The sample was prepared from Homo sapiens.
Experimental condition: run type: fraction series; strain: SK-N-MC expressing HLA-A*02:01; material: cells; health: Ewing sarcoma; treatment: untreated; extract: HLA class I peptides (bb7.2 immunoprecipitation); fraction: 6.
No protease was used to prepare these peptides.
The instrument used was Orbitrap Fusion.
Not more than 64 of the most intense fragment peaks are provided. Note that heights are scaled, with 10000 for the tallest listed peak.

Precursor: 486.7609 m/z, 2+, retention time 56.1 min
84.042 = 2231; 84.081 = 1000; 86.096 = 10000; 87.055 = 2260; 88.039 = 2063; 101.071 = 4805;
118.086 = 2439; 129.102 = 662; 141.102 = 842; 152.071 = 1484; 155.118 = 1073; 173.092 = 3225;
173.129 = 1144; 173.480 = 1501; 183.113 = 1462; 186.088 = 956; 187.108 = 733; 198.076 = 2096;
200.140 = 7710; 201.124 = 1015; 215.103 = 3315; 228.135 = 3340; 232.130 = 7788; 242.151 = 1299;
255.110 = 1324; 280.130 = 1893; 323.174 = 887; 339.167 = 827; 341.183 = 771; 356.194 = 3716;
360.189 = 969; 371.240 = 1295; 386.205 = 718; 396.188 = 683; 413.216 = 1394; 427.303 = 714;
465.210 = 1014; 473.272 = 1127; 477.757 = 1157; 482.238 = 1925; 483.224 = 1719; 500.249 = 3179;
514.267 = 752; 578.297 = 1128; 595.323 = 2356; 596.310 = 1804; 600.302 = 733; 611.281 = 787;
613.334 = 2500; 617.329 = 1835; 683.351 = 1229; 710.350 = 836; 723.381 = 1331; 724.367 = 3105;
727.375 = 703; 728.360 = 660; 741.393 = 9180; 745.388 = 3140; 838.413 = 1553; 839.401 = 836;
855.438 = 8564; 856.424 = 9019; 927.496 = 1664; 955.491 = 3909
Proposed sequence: NLQGSLQNV
ID confidence: 99%
Other possibilities: none in contention
PTMs: none; Elemental formula: C40H69N13O15; Monoisotopic mass: 971.5036 Da; Precursor error: +3.7 ppm; Explained intensity: 69%; Backbone bonds with an ion: 7 of 8; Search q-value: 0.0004; Organism: Homo sapiens; Order taken from the database: N1-L2
Ions assigned:
118.09: y1+ +V
232.13: y2+ +N
360.19: y3+ +Q
473.27: y4+ +L
617.33: y6+ +GS
745.39: y7+ +Q
228.14: b2+ +NL
356.19: b3+ +Q
413.22: b4+ +G
500.25: b5+ +S
613.33: b6+ +L
741.39: b7+ +Q
855.44: b8+ +N
215.10: y2-NH3+
600.30: y6-NH3+
727.38: y7-H2O+
728.36: y7-NH3+
339.17: b3-NH3+
396.19: b4-NH3+
482.24: b5-H2O+
483.22: b5-NH3+
595.32: b6-H2O+
596.31: b6-NH3+
723.38: b7-H2O+
724.37: b7-NH3+
838.41: b8-NH3+
87.06: a1+
200.14: a2+
477.76: prec-H2O++
173.13: int SL-CO
183.11: int SL-H2O
186.09: int QG
201.12: int SL
242.15: int LQ
386.21: int LQGS
86.10: Imm-L/I
101.07: Imm-Q